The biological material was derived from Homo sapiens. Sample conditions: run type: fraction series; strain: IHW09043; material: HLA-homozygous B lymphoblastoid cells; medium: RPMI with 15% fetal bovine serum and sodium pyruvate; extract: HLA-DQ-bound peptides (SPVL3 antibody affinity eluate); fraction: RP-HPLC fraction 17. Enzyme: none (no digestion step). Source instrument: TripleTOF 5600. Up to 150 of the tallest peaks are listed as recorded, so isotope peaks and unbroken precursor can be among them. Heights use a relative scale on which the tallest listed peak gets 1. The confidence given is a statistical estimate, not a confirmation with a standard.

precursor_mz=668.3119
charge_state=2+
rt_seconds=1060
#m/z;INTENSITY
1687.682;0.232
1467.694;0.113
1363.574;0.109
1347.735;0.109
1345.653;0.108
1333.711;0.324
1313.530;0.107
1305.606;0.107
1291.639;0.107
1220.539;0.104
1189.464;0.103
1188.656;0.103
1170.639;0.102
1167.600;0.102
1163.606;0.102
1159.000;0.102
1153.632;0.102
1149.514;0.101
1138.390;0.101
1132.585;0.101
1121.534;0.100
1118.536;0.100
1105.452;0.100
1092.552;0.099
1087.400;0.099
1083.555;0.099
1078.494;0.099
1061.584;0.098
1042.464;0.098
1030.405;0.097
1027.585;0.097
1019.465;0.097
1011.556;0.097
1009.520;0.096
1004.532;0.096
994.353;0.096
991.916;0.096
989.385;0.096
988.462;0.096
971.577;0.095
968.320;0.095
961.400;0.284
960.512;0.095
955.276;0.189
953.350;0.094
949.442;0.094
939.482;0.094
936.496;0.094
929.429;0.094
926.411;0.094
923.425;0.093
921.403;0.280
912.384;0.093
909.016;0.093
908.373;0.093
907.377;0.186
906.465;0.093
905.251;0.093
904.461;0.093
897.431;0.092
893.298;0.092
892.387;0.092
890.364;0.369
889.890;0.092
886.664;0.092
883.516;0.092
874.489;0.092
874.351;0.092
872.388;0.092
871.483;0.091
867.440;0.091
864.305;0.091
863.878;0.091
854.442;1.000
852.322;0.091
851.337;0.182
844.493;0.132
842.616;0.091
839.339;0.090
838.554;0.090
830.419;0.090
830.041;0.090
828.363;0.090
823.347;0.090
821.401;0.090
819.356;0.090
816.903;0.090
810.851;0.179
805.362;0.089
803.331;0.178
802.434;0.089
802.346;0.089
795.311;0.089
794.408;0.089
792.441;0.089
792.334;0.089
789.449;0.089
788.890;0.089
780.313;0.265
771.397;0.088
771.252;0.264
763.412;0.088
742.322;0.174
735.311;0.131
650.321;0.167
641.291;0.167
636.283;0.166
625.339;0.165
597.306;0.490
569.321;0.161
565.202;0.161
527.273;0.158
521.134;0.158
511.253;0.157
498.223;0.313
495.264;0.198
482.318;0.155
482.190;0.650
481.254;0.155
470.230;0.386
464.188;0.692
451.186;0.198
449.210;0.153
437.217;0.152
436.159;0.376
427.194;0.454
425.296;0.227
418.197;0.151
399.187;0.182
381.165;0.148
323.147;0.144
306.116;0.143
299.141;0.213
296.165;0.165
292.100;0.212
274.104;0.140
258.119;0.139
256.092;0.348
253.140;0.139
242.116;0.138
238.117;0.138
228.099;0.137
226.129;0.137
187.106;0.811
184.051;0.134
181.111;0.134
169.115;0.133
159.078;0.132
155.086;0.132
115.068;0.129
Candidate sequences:
* (pyro)-QPDGTPGGSGAAVAPA, probability 90%
Elemental formula: C56H86N16O22
Error: -0.8 ppm
Intensity explained: 26%
Bonds covered: 5 of 15
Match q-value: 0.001
Protein: Polypeptide N-acetylgalactosaminyltransferase 10 (GALNT10, Q86SR1)
Position in protein: 35-50
Protein's organism: Homo sapiens
Order not shown by the fragments: Q1-T5, P6-G7, G8-S9, G10-V13, P15-A16
What each peak is: 187.106 is y2 | 256.092 is DGT-H2O internal | 274.104 is DGT internal | 299.141 is PGGS internal | 306.116 is b3-H2O | 427.194 is PGGSGA internal | 464.188 is b5-H2O | 482.190 is b5 | 625.339 is y8-H2O | 636.283 is b7 | 780.313 is b9 | 819.356 is b10-H2O | 854.442 is y11 | 890.364 is b11-H2O | 961.400 is b12-H2O | 1078.494 is b13 | 1121.534 is a14 | 1149.514 is b14